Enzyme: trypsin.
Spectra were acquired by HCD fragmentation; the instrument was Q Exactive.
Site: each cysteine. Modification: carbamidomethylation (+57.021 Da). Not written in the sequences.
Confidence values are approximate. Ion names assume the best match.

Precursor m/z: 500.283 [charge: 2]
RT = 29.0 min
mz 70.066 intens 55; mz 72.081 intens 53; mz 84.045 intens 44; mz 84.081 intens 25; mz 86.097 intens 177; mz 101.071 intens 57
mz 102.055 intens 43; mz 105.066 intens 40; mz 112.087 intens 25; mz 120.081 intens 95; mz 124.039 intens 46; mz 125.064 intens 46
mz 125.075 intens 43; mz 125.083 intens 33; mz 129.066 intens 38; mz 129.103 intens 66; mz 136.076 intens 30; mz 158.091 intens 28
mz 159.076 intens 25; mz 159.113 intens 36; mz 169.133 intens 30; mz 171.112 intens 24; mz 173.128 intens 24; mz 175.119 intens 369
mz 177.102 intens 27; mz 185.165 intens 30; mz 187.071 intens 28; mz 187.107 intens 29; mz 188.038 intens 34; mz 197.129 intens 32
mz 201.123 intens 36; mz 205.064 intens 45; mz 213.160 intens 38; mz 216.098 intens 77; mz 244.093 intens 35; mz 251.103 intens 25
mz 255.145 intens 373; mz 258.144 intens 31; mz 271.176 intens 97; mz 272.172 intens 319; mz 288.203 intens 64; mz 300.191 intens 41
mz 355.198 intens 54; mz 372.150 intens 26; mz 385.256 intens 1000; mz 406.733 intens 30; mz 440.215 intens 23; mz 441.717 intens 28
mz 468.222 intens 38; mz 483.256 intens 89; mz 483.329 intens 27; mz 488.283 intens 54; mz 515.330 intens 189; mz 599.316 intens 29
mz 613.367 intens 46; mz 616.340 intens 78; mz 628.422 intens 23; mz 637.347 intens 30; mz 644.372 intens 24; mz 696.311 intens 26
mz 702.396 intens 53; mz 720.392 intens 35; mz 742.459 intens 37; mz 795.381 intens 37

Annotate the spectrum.
y1 175.119
y5 515.330
imm(L/I) 86.097
a2 101.071
imm(V) 72.081
imm(E-H2O) 84.045
imm(E) 102.055
b2 129.066
y7 742.459
y1-NH3 158.091
b4 372.150
imm(R-NH3) 112.087

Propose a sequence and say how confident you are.
AGENIGALVR (high, 95%)

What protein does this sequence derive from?
Elongation factor Tu, mitochondrial (PSYICH_LOCUS14047, A0A9P0D4M1), residues 320 to 329.

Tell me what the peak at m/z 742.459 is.
m/z 742.459, ion y7, the last 7 residues (NIGALVR), charge 1+.

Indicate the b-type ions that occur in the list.
b2 and b4.

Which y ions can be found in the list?
y1, y5 and y7.